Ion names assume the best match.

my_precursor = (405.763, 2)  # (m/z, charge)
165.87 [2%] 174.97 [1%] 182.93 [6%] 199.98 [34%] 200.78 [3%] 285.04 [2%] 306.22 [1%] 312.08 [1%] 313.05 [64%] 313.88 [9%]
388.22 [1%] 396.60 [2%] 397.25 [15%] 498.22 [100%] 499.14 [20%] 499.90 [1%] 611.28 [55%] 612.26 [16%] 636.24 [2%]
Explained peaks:
174.97 y1
498.22 y4
611.28 y5
199.98 b2
313.05 b3
636.24 b6
182.93 b2-NH3
285.04 a3
499.14 y4 isotope
612.26 y5 isotope
Candidate: AQIPILR
Estimated confidence: 60%
Other contenders: something else (prob. 40%)

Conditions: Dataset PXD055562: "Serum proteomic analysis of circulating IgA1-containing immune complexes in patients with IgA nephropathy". organism=Homo sapiens. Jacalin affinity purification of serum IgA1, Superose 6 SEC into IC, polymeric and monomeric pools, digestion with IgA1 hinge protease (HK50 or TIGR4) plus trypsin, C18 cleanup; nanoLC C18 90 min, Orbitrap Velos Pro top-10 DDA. Enzyme used for proteolysis: trypsin. Acquisition instrument: LTQ Orbitrap Velos. Fragment m/z values are accurate only to about 0.5.